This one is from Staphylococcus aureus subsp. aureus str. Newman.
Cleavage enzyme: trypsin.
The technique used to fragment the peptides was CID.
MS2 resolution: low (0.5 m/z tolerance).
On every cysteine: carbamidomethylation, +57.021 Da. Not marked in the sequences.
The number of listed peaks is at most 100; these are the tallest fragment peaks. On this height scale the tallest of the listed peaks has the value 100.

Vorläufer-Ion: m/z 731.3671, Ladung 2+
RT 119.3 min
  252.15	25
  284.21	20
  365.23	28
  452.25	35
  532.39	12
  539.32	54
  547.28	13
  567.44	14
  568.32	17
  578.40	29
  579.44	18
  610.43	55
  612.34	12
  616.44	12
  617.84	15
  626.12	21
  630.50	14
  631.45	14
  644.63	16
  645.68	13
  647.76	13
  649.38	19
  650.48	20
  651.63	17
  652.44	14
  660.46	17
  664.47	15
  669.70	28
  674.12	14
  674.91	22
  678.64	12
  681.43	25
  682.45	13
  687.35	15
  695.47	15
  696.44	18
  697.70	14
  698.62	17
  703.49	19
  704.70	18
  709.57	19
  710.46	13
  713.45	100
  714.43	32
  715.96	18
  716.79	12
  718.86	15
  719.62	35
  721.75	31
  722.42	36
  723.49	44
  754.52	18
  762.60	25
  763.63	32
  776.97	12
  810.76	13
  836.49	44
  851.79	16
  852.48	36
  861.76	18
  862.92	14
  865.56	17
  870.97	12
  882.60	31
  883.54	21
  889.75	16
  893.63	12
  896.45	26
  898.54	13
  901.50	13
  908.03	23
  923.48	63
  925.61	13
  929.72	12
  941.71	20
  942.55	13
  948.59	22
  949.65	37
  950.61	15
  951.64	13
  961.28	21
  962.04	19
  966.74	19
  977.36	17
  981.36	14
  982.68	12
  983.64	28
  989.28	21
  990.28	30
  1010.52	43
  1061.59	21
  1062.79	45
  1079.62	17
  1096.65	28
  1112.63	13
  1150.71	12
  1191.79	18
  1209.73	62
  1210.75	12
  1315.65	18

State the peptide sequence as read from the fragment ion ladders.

The precursor, m/z 731.3671 with charge state 2+, has neutral mass 1460.720 Da.

y series from the C-terminal end, starting value H2O + H+ (19.018):
y(n) 365.23: +346.21 = perhaps C(+57.02) + W (order unknown)
y(n) 452.25: +87.02 = S
y(n) 539.32: +87.07 = S
y(n) 610.43: +71.11 = A
y(n) 723.49: +113.06 = L/I
y(n) 836.49: +113.00 = L/I
y(n) 983.64: +147.15 = F
y(n) 1112.63: +128.99 = E
Whole peptide (MH+) minus the last y ion: 349.10 = perhaps W + Y (order unknown)

From a start of one proton (1.007), the b ions read from the N-terminal end:
b(n) 852.48: +851.47 = an unresolved gap
b(n) 923.48: +71.00 = A
b(n) 1010.52: +87.04 = S
b(n) 1315.65: +305.13 = an unresolved gap
Mass difference, last b ion to MH+ minus H2O: 128.07 = K/Q

Across the two ladders, b 1315.65 to the complement of y 365.23: 218.15 = perhaps A + F, or A + M(+15.99), or M + S (order unknown)

These singly charged ions give only part of the sequence: {349.10}EFLLASS{218.15}(K/Q). I and L are not distinguished.

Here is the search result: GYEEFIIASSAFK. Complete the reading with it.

GYE accounts for the 349.10 gap (calc. 349.127).
AF accounts for the 218.15 gap (calc. 218.106).
Peptide mass: 1460.719 Da (calculated).

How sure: firm
Explained peaks:
m/z 365.23: y3
m/z 452.25: y4
m/z 539.32: y5
m/z 610.43: y6
m/z 722.42: precursor-H2O(2+)
m/z 723.49: y7
m/z 836.49: y8
m/z 852.48: b7
m/z 923.48: b8
m/z 983.64: y9
m/z 1010.52: b9
m/z 1079.62: b10-H2O
m/z 1112.63: y10
m/z 1315.65: b12